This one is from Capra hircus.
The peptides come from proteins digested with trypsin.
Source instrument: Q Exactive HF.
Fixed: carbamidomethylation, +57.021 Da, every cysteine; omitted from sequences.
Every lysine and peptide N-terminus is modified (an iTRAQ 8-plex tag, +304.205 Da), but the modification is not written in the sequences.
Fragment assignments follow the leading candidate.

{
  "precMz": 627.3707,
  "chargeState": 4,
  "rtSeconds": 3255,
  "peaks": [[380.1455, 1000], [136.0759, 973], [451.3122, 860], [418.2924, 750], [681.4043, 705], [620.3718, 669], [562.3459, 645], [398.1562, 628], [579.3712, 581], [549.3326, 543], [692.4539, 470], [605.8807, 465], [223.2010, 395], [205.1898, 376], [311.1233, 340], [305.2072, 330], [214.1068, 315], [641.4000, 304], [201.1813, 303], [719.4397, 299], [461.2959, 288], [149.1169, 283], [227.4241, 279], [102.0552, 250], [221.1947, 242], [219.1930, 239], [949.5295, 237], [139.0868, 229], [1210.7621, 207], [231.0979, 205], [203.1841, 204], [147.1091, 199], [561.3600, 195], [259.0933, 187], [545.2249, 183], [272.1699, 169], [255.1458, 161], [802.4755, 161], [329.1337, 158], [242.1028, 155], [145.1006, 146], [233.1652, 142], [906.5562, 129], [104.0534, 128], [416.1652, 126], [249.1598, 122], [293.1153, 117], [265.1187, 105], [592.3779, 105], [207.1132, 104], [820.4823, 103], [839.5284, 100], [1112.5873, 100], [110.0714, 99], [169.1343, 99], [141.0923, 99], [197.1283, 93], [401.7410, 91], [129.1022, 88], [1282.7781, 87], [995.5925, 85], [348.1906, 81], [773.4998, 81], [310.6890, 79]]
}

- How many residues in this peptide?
  17 residues in total.

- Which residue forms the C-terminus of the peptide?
  The residue is arginine (R).

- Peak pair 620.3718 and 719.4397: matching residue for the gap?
  With a residue mass of 99.0684, valine (V) matches the gap of 99.0679.

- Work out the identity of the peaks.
  272.1699 → y2 +PR
681.4043 → y6
1210.7621 → y8 +PK
605.8807 → y8^2+
641.4000 → y9^2+ +A
418.2924 → b1 +L
549.3326 → b2 +M
620.3718 → b3 +A
719.4397 → b4 +V
820.4823 → b5 +T
949.5295 → b6 +E
1112.5873 → b7 +Y
255.1458 → y2-NH3
802.4755 → b5-H2O
592.3779 → a3
348.1906 → int. YIA
102.0552 → immonium E
104.0534 → immonium M
136.0759 → immonium Y

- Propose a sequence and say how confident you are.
  LMAVTEYIAPKPVVNPR
Match confidence: firm

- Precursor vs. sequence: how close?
  Calculation gives m/z 627.3723, hence an error of -2.6 ppm.